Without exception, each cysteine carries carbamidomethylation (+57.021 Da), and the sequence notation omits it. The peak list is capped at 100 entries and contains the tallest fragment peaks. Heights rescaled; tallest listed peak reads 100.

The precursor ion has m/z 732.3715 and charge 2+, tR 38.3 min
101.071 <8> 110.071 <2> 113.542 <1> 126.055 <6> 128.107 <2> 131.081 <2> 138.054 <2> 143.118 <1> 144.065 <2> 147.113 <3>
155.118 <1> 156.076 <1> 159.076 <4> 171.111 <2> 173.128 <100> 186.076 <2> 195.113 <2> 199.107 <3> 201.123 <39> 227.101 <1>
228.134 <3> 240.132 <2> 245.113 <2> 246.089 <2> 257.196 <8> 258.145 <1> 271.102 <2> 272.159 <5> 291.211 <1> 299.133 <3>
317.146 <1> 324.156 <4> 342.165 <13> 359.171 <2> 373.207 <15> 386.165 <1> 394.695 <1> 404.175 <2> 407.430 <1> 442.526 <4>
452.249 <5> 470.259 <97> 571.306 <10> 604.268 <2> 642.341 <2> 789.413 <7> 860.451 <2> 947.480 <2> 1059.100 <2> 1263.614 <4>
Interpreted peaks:
mz,ion
147.113,y1 +K
373.207,y3 +PE
470.259,y4 +P
571.306,y5 +T
642.341,y6 +A
789.413,y7 +F
860.451,y8 +A
947.480,y9 +S
1263.614,y13
201.123,b2 +TV
272.159,b3 +A
258.145,y2-H2O
452.249,y4-H2O
173.128,a2
131.081,internal AS-CO
143.118,internal VA-CO
159.076,internal AS
171.111,internal VA
195.113,internal PP
199.107,internal TP
227.101,internal PE
317.146,internal ASGT
324.156,internal PPE
Match: TVASGTSAFATPPEK
Certainty: 0.99
Not ruled out: none found
PTMs: none | Formula: C64H102N16O23 | Monoisotopic mass: 1462.7304 Da | Error: -1.3 ppm | Share of listed intensity explained: 80% | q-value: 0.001 | Source protein: Protein-glutamate methylesterase/protein-glutamine glutaminase (cheB, A0AA87NU91) | Cleavage: one end was not made by the enzyme

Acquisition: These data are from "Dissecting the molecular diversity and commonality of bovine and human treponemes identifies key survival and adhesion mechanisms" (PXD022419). Sample conditions: material: cell pellet. Protein digestion was performed with trypsin. What were the spectra measured on? Q Exactive.